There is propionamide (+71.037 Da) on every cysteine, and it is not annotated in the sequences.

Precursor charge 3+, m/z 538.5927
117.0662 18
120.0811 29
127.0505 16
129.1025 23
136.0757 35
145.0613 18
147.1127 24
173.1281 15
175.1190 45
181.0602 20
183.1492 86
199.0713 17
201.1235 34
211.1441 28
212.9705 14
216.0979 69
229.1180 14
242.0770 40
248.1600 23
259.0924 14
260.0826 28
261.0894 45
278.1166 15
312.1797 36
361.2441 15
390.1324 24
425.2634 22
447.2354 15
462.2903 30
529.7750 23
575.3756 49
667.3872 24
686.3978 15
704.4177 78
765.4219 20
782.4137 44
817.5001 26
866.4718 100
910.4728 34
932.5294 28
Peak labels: 175.1190 is y1 | 199.0713 is b2-NH3 | 216.0979 is b2 | 312.1797 is y2 | 390.1324 is int. MEE | 425.2634 is y3 | 667.3872 is y5 | 782.4137 is y6 | 910.4728 is y7
Top hit: SQMEEVQDELIHR
Assignment confidence: 99%
Modified residues: none | Precursor error: +2.9 ppm | Matched intensity: 25% | Bonds covered: 7 of 12 | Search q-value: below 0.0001 | Protein: Epidermal growth factor receptor kinase substrate 8 (EPS8, A0A3Q1M2P8) | Residues: 724-736
Another precursor seems to contribute: GSDLEITLTK [z=2] - 145.0613 is b2 | 147.1127 is y1 | 248.1600 is y2 | 361.2441 is y3 | 462.2903 is y4 | 575.3756 is y5 | 704.4177 is y6 | 817.5001 is y7 | 932.5294 is y8

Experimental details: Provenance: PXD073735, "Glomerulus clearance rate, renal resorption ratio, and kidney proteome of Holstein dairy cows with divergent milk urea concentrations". Sample organism: Bos taurus. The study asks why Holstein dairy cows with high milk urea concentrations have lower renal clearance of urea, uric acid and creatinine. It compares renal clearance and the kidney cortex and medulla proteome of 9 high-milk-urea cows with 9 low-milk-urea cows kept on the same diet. The sample: strain: German Holstein; material: kidney cortex and medulla; medium: total mixed ration, 15% crude protein. Peptides were generated by digestion with trypsin. These spectra were measured on Q Exactive HF.